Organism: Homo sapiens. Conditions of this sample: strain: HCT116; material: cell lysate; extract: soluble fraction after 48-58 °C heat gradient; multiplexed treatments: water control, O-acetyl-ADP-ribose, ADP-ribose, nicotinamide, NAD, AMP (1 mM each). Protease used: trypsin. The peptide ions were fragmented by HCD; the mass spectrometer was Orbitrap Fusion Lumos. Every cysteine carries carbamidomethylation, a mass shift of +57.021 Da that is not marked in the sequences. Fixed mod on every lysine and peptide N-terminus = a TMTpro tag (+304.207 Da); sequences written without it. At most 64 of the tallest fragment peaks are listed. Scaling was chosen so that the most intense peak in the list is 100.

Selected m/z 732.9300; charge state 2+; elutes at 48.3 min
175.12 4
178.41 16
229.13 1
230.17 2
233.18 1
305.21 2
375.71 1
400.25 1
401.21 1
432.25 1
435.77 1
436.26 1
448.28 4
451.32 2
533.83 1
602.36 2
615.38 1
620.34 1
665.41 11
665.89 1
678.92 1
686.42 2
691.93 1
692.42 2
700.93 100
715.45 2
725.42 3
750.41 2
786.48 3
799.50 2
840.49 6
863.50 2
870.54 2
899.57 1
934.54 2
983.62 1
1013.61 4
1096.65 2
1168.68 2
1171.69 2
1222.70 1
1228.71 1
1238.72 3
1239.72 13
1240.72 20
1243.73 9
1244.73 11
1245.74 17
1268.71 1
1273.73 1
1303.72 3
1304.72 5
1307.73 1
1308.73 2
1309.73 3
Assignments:
175.12	y1 +R
602.36	y6
715.45	y7 +I
786.48	y8 +A
899.57	y9 +L
1013.61	y10 +N
750.41	b4
863.50	b5 +I
934.54	b6 +A
229.13	y2-NH3
401.21	y4-NH3
615.38	b3-CH4SO
686.42	b4-CH4SO
799.50	b5-CH4SO
870.54	b6-CH4SO
983.62	b7-CH4SO
700.93	prec-CH4SO²⁺
305.21	intact tag
Putative IDs:
* M(+15.99)NLAIALTAAR | strong
Molecular formula: C57[13C]7H114N16[15N]2O18S; Error: -0.0 ppm; Explained intensity: 46%; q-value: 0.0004; From protein: Glycerol-3-phosphate dehydrogenase, mitochondrial (GPD2, P43304); Protein positions: 228-238; Observed mass: 1463.845 Da